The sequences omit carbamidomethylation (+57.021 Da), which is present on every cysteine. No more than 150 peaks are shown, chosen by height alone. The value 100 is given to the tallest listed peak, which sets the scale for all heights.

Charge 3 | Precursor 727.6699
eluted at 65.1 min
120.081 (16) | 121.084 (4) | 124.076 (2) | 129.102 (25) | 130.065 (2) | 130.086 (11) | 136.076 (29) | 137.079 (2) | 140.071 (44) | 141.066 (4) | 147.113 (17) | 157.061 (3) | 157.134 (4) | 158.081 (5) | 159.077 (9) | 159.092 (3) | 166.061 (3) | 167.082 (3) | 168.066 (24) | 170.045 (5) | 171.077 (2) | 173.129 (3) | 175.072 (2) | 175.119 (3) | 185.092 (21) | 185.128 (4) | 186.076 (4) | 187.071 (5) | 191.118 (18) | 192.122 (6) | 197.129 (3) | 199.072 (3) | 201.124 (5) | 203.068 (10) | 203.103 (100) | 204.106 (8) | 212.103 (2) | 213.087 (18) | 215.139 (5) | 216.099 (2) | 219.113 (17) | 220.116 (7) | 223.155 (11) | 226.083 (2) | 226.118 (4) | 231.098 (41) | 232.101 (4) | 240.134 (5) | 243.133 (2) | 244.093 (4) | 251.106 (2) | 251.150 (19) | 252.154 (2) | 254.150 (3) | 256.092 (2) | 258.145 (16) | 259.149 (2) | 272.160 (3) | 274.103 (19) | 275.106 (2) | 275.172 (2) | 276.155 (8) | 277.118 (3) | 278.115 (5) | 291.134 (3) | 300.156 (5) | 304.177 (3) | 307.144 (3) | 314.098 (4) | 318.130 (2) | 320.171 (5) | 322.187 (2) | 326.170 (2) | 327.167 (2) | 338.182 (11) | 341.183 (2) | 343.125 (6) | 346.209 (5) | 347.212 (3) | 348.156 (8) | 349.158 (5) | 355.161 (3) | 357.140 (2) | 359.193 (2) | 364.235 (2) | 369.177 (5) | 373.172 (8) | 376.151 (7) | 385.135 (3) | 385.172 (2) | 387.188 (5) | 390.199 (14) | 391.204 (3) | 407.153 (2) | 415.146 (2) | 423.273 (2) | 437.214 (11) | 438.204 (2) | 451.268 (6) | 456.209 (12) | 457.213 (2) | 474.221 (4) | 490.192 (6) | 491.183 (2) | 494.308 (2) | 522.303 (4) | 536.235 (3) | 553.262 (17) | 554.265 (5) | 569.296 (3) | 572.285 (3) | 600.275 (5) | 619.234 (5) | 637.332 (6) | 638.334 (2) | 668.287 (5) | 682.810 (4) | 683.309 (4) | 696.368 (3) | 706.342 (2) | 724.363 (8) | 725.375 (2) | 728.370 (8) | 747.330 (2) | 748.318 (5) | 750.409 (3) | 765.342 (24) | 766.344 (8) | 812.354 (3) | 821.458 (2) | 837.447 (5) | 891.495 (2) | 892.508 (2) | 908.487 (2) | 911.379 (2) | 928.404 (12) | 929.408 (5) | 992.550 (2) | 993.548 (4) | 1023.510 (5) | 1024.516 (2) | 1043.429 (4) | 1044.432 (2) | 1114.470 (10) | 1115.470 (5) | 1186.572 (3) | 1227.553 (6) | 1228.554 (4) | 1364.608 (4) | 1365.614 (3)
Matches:
- TESDALSIHLADYPDYNEK [near certain]
Mods: none; Elemental formula: C95H141N23O36; Explained intensity: 61%; Bonds covered: 13 of 18; Organism: Treponema denticola; Precursor neutral mass: 2179.988 Da; Order taken from the database: T1-E2, D4-I8
Matched peaks: 147.113 y1 | 276.155 y2 | 390.199 y3 | 553.262 y4 | 668.287 y5 | 765.342 y6 | 928.404 y7 | 1043.429 y8 | 1114.470 y9 | 1227.553 y10 | 1364.608 y11 | 682.810 y11(2+) | 231.098 b2 | 318.130 b3 | 129.102 y1-H2O | 130.086 y1-NH3 | 258.145 y2-H2O | 373.172 y3-NH3 | 536.235 y4-NH3 | 747.330 y6-H2O | 748.318 y6-NH3 | 911.379 y7-NH3 | 213.087 b2-H2O | 415.146 b4-H2O | 203.103 a2 | 157.134 internal AL-CO | 159.077 internal DA-CO | 173.129 internal LS-CO | 175.072 internal SD-CO | 185.128 internal AL | 187.071 internal DA | 201.124 internal LS | 203.068 internal SD | 216.099 internal NE-CO | 223.155 internal IH-CO | 226.083 internal NE-H2O | 244.093 internal NE | 251.150 internal IH | 254.150 internal ALS-H2O | 256.092 internal SDA-H2O | 272.160 internal ALS | 274.103 internal SDA | 278.115 internal YN | 300.156 internal DAL | 320.171 internal SIH-H2O | 322.187 internal HLA | 338.182 internal SIH | 364.235 internal IHL | 376.151 internal DYP | 387.188 internal SDAL | 407.153 internal YNE | 437.214 internal HLAD | 451.268 internal LSIH | 490.192 internal PDYN | 619.234 internal PDYNE | 136.076 imm. Y | 137.079 imm. Y M+1 | 204.106 a2 M+1 | 232.101 b2 M+1 | 252.154 internal IH M+1 | 259.149 y2-H2O M+1 | 275.106 internal SDA M+1 | 391.204 y3 M+1 | 554.265 y4 M+1 | 683.309 y11(2+) M+1 | 766.344 y6 M+1 | 929.408 y7 M+1 | 1044.432 y8 M+1 | 1115.470 y9 M+1 | 1228.554 y10 M+1 | 1365.614 y11 M+1

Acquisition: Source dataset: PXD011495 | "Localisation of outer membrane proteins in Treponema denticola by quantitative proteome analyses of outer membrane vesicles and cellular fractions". The sample was sourced from Treponema denticola ATCC 35405. Recorded for this sample: strain: ATCC 35405. Proteins were cut into peptides with trypsin. Fragmentation by HCD; spectra measured on Q Exactive.